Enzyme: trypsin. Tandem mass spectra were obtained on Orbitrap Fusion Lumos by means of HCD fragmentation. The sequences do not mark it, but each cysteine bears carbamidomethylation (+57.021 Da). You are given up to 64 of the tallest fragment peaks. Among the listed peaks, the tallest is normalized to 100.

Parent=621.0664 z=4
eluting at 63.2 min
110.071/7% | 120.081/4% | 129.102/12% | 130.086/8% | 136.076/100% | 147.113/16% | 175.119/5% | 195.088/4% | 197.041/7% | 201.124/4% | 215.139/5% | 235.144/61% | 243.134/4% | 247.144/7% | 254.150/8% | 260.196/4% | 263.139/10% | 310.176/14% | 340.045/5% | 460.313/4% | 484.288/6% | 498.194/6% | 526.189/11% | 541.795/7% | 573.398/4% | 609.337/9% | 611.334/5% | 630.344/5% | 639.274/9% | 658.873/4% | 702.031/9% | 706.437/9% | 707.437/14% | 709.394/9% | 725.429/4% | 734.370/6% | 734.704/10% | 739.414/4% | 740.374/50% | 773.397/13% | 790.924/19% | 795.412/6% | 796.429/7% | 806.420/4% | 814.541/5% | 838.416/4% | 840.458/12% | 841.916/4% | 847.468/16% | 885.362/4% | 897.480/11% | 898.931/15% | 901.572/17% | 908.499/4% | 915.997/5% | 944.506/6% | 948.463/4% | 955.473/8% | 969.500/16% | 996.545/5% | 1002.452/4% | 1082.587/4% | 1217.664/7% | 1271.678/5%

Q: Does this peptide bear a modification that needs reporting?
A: No.

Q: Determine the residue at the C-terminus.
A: The residue is lysine (K).

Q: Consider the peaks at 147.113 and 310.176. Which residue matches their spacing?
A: Gap of 163.063 observed, consistent with residue mass 163.063 for tyrosine (Y).

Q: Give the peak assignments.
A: 147.113 y1 +K, 310.176 y2 +Y, 1217.664 y10, 609.337 y10++, 658.873 y11++ +V, 709.394 y12++ +T, 790.924 y13++ +Y, 847.468 y14++ +L, 915.997 y15++ +H, 944.506 y16++ +G, 702.031 y18+++ +SE, 740.374 y19+++ +D, 773.397 y20+++ +V, 263.139 b2 +YV, 129.102 y1-H2O, 130.086 y1-NH3, 235.144 a2, 195.088 GH internal, 201.124 TV internal, 110.071 imm(H), 136.076 imm(Y)

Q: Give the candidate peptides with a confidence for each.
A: {"YVDSEGHLYTVPIREQGNIYK": "high, 99%"}